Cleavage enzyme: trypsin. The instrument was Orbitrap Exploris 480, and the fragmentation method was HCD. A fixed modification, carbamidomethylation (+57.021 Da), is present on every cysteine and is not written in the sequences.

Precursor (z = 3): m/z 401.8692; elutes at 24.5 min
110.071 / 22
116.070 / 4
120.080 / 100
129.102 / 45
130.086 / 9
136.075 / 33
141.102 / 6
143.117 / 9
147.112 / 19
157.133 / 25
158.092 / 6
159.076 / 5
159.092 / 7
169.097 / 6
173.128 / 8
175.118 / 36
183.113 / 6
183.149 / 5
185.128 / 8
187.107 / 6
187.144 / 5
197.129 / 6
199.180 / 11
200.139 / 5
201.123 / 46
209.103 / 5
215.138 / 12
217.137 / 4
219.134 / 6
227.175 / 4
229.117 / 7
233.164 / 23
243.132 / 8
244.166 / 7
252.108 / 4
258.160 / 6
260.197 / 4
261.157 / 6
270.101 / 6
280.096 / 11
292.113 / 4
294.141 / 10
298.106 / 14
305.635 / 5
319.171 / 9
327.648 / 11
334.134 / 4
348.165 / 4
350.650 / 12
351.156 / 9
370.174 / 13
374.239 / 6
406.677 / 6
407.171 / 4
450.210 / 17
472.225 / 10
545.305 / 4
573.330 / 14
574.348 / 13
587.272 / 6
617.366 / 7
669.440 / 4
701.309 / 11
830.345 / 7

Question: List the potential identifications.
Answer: FILENHMSGR
Estimated confidence: 99%

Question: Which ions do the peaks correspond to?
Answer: 120.080 imm F, 175.118 y1, 233.164 a2, 110.071 imm H, 450.210 y4, 701.309 y6, 294.141 y5++, 472.225 y8++, 351.156 y6++, 319.171 y3, 830.345 y7, 158.092 y1-NH3, 261.157 b2, 374.239 b3, 587.272 y5, 406.677 y7-H2O++, 407.171 y7-NH3++

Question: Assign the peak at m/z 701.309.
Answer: What appears at m/z 701.309 is y6, namely the last 6 residues (NHMSGR), charge 1+.

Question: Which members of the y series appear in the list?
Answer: y1, y3, y4, y5, y6, y7 and y8.